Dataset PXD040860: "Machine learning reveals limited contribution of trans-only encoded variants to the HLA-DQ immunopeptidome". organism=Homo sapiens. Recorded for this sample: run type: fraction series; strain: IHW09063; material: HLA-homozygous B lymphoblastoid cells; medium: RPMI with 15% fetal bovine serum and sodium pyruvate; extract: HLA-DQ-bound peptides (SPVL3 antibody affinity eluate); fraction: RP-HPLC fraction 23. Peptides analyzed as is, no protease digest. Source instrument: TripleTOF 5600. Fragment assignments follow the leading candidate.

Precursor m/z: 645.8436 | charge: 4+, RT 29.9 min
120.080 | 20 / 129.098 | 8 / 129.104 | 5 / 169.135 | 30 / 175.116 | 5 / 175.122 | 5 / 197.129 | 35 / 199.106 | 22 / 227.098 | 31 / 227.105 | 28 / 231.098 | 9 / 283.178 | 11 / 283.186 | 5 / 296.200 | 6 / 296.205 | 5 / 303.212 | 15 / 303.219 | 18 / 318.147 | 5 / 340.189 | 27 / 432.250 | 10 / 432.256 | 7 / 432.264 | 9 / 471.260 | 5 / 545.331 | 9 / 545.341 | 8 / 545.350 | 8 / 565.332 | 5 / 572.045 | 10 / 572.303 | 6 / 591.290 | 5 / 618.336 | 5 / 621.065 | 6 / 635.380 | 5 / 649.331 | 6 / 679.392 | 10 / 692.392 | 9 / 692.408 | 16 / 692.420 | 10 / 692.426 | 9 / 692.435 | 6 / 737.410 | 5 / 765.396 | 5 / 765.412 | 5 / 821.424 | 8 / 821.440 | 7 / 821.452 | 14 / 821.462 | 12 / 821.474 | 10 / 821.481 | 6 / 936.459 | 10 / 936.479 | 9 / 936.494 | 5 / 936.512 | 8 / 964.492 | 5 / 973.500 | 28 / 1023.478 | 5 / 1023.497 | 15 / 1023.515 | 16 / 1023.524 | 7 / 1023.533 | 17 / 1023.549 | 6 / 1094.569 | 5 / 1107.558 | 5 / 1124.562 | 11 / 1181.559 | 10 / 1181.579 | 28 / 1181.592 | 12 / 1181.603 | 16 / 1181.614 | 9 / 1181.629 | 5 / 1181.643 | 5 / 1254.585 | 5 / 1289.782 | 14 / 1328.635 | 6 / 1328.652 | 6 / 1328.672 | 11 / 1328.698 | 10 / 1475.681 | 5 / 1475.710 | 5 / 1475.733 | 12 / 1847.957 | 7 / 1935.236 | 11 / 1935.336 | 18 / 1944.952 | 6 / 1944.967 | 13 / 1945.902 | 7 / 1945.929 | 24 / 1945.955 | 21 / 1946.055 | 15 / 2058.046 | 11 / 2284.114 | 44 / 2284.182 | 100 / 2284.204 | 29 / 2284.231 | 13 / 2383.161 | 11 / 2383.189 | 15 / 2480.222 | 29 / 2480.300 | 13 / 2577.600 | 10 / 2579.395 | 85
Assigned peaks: 175.116 (y1); 303.212 (y2); 432.256 (y3); 545.341 (y4); 692.408 (y5); 821.452 (y6); 936.479 (y7); 1023.515 (y8); 1124.562 (y9); 1181.579 (y10); 591.290 (y10^2); 1328.652 (y11); 1475.710 (y12); 1945.955 (y17); 973.500 (y17^2); 649.331 (y17^3); 1094.569 (y19^2); 572.045 (y20^4); 621.065 (y22^4); 197.129 (b2); 296.200 (b3); 635.380 (b6); 1107.558 (y9-NH3); 964.492 (y17-H2O^2); 618.336 (b12-NH3^2); 936.459 (b18-NH3^2); 169.135 (a2); 283.178 (internal PGK); 340.189 (internal PEL); 471.260 (internal PGKST); 120.080 (Imm-F); 572.303 (y20^4 M+1)
Rank 1: VPVPELPGKSTFFGTSDEFIEKR - 0.99
Modified residues: none
Elemental formula: C119H182N28O36
Error: +7.0 ppm
Protein match: Sorting nexin-11 (SNX11, Q9Y5W9)
Protein's organism: Homo sapiens
Observed mass: 2579.345 Da
Order not shown by the fragments: E5-L6, P7-T11